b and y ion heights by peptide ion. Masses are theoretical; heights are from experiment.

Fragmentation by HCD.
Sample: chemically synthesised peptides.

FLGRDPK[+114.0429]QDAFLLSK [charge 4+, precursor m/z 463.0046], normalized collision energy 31
147.1128 33 y1
174.1181 2 y3++
230.6601 7 y4++
234.1448 100 y2
261.1598 40 b2
295.1583 3 b5++
304.1943 8 y5++
347.2289 87 y3
460.3130 72 y4
464.7536 3 b7++
474.2823 5 b4
528.7829 7 b8++
530.2863 5 y13+++
568.3019 6 b14+++
586.2964 8 b9++
589.3093 41 b5
607.3813 56 y5
621.8149 20 b10++
630.8510 10 y10++
678.4185 12 y6
695.3491 8 b11++
793.4454 18 y7
794.9257 3 y13++
921.5040 10 y8
928.4999 4 b7

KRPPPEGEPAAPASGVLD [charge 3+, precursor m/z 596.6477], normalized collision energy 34
134.0448 20 y1
247.1288 86 y2
285.2033 11 b2
353.2057 2 b6++
446.2378 5 b8++
494.7642 3 b9++
530.2827 15 b10++
565.8013 100 b11++
614.3276 9 b12++
649.8462 17 b13++
658.3406 3 y7
693.3622 9 b14++
705.4042 3 b6
721.8730 92 b15++
762.4257 4 b7
771.4072 50 b16++
891.4683 11 b8
1059.5582 4 b10
1130.5953 27 b11
1442.7386 1 b15

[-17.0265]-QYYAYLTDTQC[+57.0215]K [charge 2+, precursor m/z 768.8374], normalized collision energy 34
147.1128 13 y1
275.1026 3 b2
307.1435 35 y2
435.2020 7 y3
438.1660 100 b3
509.2031 46 b4
536.2497 28 y4
651.2767 18 y5
672.2664 5 b5
752.3243 32 y6
865.4084 40 y7
1028.4717 24 y8
1099.5088 8 y9

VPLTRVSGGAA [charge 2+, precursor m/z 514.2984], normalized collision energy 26
161.0921 3 y2
197.1284 7 b2
275.1350 1 y4
310.2125 2 b3
362.1670 1 y5
434.2560 2 b9++
464.7642 100 y10++
469.7745 8 b10++
567.3613 2 b5
617.3365 2 y7
666.4297 1 b6
718.3842 11 y8
753.4617 2 b7
831.4683 18 y9
867.5047 3 b9
928.5211 12 y10
938.5418 2 b10